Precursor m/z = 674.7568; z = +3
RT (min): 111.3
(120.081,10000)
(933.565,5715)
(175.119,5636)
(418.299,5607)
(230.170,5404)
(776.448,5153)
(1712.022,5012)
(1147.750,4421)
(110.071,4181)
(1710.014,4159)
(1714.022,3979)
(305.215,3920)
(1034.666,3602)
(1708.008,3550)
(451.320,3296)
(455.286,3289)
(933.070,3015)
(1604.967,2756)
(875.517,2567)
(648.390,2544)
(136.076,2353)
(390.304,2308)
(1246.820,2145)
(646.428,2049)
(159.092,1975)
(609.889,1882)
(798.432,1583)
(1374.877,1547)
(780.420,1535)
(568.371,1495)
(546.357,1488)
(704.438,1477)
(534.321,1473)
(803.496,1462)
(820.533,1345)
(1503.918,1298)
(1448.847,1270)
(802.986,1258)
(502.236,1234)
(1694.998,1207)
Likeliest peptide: [TMTpro]-ITEQVLTLVNK[TMTpro]R 99%
Molecular formula: C78[13C]14H162N20[15N]4O25
Mass error: -0.4 ppm
Intensity explained: 40%
Bond coverage: 8 of 11
Protein match: Dolichyl-diphosphooligosaccharide--protein glycosyltransferase subunit 1 (RPN1, P04843)
Measured neutral mass: 2021.249 Da
Peptide ends: one end was not made by the enzyme
Stretches of unproven order: T7-L8, V9-K11
Identified fragments:
(120.081,10000) (?)
(933.565,5715) (?)
(175.119,5636) (y1)
(418.299,5607) (b1)
(230.170,5404) (?)
(776.448,5153) (b4)
(1712.022,5012) (?)
(1147.750,4421) (y7)
(110.071,4181) (?)
(1710.014,4159) (?)
(1714.022,3979) (?)
(305.215,3920) (tag ion)
(1034.666,3602) (y6)
(1708.008,3550) (?)
(451.320,3296) (?)
(455.286,3289) (?)
(933.070,3015) (?)
(1604.967,2756) (y11)
(875.517,2567) (b5)
(648.390,2544) (b3)
(136.076,2353) (?)
(390.304,2308) (a1)
(1246.820,2145) (y8)
(646.428,2049) (?)
(159.092,1975) (?)
(609.889,1882) (?)
(798.432,1583) (?)
(1374.877,1547) (y9)
(780.420,1535) (?)
(568.371,1495) (?)
(546.357,1488) (?)
(704.438,1477) (y3-NH3)
(534.321,1473) (?)
(803.496,1462) (?)
(820.533,1345) (y4)
(1503.918,1298) (y10)
(1448.847,1270) (?)
(802.986,1258) (y11²⁺)
(502.236,1234) (?)
(1694.998,1207) (?)

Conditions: The sample derives from Homo sapiens. The study asks how a gain-of-function mutation in the ubiquitin ligase adaptor KLHL24 causes heart failure. It compares patient-derived induced pluripotent stem cell cardiomyocytes carrying the mutation with gene-repaired isogenic controls by TMT proteomics, and patient left ventricle tissue with control tissue by label-free proteomics. Cardiomyocytes were lysed in SDS, reduced, alkylated, digested with trypsin, labelled with TMTpro, pooled and split into 20 high-pH fractions. FFPE heart tissue was digested label-free. Both were run on nanoLC C18 with Orbitrap Exploris 480 DDA. enzyme=trypsin. The mass spectrometer used was Orbitrap Exploris 480, with HCD as the fragmentation method.